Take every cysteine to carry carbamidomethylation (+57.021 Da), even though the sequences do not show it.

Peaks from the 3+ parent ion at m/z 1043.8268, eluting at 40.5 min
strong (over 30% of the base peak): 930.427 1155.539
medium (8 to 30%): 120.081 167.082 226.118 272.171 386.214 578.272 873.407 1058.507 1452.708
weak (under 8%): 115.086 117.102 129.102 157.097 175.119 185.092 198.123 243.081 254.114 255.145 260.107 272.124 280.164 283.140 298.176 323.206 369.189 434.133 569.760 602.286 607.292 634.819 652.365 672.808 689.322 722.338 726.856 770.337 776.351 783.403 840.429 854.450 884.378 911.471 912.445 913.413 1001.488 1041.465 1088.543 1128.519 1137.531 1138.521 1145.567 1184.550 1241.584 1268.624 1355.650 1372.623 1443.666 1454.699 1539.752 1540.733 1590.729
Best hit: VCSGEGPPKTDLMAFSPSLPQGPSSTDNPR
Posterior probability: 0.99
Modifications: only the fixed ones
Molecular formula: C132H209N37O47S2
Precursor mass error: +1.4 ppm
Bond coverage: 18 of 29
Peaks accounted for:
175.119 → y1
272.171 → y2
386.214 → y3
602.286 → y5
689.322 → y6
776.351 → y7
873.407 → y8
930.427 → y9
1155.539 → y11
578.272 → y11(2+)
1268.624 → y12
634.819 → y12(2+)
1355.650 → y13
1452.708 → y14
726.856 → y14(2+)
1539.752 → y15
1001.488 → y19(2+)
260.107 → b2
1241.584 → b12
1372.623 → b13
1443.666 → b14
722.338 → b14(2+)
1590.729 → b15
255.145 → y2-NH3
369.189 → y3-NH3
1041.465 → y10-NH3
1137.531 → y11-H2O
1138.521 → y11-NH3
569.760 → y11-NH3(2+)
157.097 → int(SP-CO)
167.082 → int(SP-H2O)
185.092 → int(SP)
198.123 → int(PQ-CO)
226.118 → int(PQ)
254.114 → int(SPS-H2O)
272.124 → int(SPS)
280.164 → int(PSL-H2O)
283.140 → int(PQG)
298.176 → int(PSL)
323.206 → int(PPK)
434.133 → int(CSGE)
652.365 → int(PPKTDL)
120.081 → immonium F

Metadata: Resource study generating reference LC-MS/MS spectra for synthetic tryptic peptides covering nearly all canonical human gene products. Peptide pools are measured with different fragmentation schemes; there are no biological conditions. Conditions of this sample: run type: standard. These are HCD spectra. The peptides are synthetic standards.